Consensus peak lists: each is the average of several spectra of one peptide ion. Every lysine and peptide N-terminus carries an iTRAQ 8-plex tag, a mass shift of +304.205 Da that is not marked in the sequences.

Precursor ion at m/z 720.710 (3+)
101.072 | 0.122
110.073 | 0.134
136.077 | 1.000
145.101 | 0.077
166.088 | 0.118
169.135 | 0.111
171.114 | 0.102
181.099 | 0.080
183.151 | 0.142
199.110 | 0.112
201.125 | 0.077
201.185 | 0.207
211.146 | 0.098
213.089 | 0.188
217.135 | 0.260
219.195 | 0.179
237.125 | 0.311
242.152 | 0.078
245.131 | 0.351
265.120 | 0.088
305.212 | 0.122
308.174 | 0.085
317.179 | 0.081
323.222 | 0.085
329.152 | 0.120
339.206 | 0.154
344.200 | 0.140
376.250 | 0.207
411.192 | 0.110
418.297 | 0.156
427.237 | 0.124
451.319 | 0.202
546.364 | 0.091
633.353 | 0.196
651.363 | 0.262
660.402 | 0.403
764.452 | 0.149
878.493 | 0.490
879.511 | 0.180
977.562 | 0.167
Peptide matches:
  ASTSINVPDPTPFVTYF [strong]
PTMs: only the fixed ones
Calculated monoisotopic mass: 2159.1093 Da
Backbone bonds with an ion: 7 of 16
From protein: Putative NAD(P)H nitroreductase YdjA (ydjA, P0ACY1)
Order not fixed by the main ion series: S2-S4, P8-T15
Peak assignments:
136.077 immonium Y
166.088 y1
305.212 cleaved tag
329.152 y2
344.200 int(PFV)
376.250 b1
411.192 int(PDPT)
633.353 b4-H2O
651.363 b4
764.452 b5
878.493 b6
879.511 b6 13C
977.562 b7

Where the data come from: organism=Escherichia coli. Peptide fragmentation: HCD.